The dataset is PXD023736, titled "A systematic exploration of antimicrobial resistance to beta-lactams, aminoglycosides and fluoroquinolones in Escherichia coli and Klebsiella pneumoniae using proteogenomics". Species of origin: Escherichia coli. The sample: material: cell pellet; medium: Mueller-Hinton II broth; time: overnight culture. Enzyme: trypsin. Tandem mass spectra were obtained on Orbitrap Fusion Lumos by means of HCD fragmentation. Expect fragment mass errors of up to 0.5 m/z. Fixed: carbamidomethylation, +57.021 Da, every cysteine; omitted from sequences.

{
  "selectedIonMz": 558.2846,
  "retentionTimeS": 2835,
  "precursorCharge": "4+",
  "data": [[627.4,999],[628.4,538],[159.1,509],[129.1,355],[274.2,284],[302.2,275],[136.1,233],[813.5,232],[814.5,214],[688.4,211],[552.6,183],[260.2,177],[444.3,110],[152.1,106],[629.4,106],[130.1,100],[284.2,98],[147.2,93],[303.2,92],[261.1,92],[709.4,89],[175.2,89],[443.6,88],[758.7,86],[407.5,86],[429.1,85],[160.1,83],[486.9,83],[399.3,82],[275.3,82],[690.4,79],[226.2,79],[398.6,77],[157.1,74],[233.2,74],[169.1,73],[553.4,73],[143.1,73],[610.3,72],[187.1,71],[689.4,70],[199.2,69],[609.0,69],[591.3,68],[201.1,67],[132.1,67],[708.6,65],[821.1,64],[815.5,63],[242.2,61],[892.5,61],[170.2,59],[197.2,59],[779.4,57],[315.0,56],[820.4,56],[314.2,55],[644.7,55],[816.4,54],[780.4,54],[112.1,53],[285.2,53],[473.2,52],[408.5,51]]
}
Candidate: MELKDYYAIMGVKPTDDLK - firm
Modified residues: none; Elemental formula: C100H160N22O31S2; Monoisotopic mass: 2229.1061 Da; Precursor error: +1.4 ppm; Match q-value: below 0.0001; Organism: Escherichia coli; Neutral mass: 2229.109 Da
Fragment matches: y1 147.2; y2 260.2; y5 591.3; y6 688.4; y9++ 486.9; y10++ 552.6; y11++ 609.0; y12++ 644.7; b14++ 820.4; y1-H2O 129.1; y2-H2O 242.2; a2 233.2; Y immonium 136.1; y6 isotope 689.4